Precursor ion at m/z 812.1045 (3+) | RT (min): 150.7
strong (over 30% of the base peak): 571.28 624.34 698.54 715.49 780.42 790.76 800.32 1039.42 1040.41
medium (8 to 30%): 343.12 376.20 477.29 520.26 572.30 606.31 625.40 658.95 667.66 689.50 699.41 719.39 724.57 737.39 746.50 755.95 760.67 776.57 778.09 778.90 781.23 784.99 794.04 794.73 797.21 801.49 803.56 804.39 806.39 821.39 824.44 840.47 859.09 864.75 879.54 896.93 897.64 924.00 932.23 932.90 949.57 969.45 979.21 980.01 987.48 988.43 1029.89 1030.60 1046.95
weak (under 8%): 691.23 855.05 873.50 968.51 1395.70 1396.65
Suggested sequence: (tmt)-LPMPPNC(cam)PPTLYSLM(ox)TK(tmt)
ID confidence: firm
Elemental formula: C104[13C]8H182N22[15N]2O29S3 | Precursor error: +1.7 ppm | Bond coverage: 10 of 16 | Protein match: Focal adhesion kinase 1 (PTK2, Q05397) | Protein positions: 641-657 | Protein's organism: Homo sapiens | Residues whose order the peaks leave open: P2-M3, P4-N6, P8-L11
Peaks accounted for:
- 376.20: y1
- 477.29: y2
- 624.34: y3
- 737.39: y4
- 824.44: y5
- 987.48: y6
- 1395.70: y10
- 698.54: y10^2
- 778.90: y11^2
- 932.90: y14^2
- 1046.95: y16^2
- 343.12: b1
- 571.28: b3
- 879.54: b6
- 1039.42: b7
- 724.57: b11^2
- 1029.89: b16^2
- 606.31: y3-18
- 719.39: y4-18
- 969.45: y6-18
- 689.50: y10-18^2
- 658.95: b10-18^2
- 715.49: b11-18^2
- 840.47: b13-18^2
- 896.93: b14-18^2
- 572.30: b3 isotope
- 625.40: y3 isotope
- 988.43: y6 isotope
- 1396.65: y10 isotope

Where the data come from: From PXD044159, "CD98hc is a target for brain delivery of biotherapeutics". The sample derives from Homo sapiens. For digestion, trypsin was used. Mass spectrometer: Orbitrap Fusion. Fragmentation method: CID. MS2 resolution: low (0.5 m/z tolerance).